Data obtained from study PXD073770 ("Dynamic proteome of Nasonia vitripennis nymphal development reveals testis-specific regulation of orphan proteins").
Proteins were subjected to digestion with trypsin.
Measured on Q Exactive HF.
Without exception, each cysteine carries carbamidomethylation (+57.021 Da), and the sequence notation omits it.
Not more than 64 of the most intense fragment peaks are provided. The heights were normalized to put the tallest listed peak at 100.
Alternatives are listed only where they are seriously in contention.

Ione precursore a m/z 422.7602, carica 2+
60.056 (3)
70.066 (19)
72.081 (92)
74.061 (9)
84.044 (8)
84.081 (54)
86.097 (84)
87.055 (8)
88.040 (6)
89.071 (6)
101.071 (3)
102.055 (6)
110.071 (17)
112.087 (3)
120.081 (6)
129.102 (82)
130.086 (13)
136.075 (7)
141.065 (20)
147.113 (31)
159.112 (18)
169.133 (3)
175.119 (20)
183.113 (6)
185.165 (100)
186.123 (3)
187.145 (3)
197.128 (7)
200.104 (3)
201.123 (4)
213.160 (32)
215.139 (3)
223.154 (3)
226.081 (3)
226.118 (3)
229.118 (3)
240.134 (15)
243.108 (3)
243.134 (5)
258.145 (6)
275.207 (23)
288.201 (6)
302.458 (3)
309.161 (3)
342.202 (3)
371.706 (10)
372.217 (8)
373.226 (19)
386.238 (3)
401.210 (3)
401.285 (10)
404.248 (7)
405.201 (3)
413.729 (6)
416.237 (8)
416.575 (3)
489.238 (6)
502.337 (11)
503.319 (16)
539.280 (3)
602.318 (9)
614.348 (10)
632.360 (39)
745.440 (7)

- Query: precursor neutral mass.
  Taking the proton mass 1.00728 off the m/z and then multiplying by 2 gives 843.506 Da.

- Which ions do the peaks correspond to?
  72.081: immonium V | 84.044: immonium E-18 | 84.081: immonium K-17 | 86.097: immonium L/I | 102.055: immonium E | 129.102: y1-18 | 130.086: y1-17 | 147.113: y1 | 185.165: a2 | 201.123: int EV-28 | 213.160: b2 | 215.139: int LE-28 | 229.118: int EV | 240.134: int EK-18 | 243.134: int LE | 258.145: int EK | 275.207: y2 | 342.202: b3 | 373.226: y6(2+) | 386.238: y3-18 | 404.248: y3 | 503.319: y4 | 614.348: y5-18 | 632.360: y5 | 745.440: y6

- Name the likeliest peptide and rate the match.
  VLEVEKK
How sure: 99%

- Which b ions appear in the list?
  b2 and b3.

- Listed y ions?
  y1, y2, y3, y4, y5 and y6.